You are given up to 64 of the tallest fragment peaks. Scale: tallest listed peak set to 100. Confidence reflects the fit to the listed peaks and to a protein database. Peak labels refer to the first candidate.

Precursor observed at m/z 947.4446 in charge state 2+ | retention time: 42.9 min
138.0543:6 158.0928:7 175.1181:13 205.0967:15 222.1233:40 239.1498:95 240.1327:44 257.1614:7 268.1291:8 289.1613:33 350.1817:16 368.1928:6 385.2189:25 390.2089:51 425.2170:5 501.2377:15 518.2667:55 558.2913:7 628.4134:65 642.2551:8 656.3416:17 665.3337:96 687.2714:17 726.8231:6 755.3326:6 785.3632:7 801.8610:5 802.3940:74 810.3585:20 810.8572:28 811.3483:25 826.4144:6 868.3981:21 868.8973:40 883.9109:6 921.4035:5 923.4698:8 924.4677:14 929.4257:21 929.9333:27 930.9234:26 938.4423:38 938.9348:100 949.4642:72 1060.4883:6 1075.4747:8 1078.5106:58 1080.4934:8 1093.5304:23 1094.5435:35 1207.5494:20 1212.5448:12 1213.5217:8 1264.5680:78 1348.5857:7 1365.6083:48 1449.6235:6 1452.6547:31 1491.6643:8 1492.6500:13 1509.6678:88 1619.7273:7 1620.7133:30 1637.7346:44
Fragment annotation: y1-17 158.0928, y1 175.1181, b2-18 239.1498, b2-17 240.1327, b2 257.1614, y3 289.1613, b3-17 368.1928, b3 385.2189, y4 390.2089, b4-17 425.2170, y5-17 501.2377, y5 518.2667, y6 665.3337, y13^2 726.8231, y14^2 755.3326, y7-17 785.3632, y7 802.3940, y15-18^2 810.3585, y15-17^2 810.8572, parent-18^2 938.4423, parent-17^2 938.9348, y8 949.4642, y9-18 1060.4883, b10-17 1075.4747, y9 1078.5106, y10 1207.5494, y11 1264.5680, y12-17 1348.5857, y12 1365.6083, y13 1452.6547, y14-18 1491.6643, y14-17 1492.6500, y14 1509.6678, y15-18 1619.7273, y15-17 1620.7133, y15 1637.7346
Shortlist:
1. QKQGSTGEEFHFQTGGR: very strong, 99%
Modifications: none | Mass error: -1.0 ppm | Intensity explained: 72% | Backbone bonds with an ion: 14 of 16 | Source protein: Fibroblast growth factor-binding protein 2 (FGFBP2, Q9BYJ0) | Position in protein: 24-40 | Protein's organism: Homo sapiens | Neutral mass: 1892.875 Da | Order taken from the database: Q1-K2

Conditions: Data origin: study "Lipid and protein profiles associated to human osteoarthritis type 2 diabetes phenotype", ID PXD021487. The origin of the sample is Homo sapiens. The enzyme used for digestion was trypsin. Fragmentation by HCD; spectra measured on Q Exactive.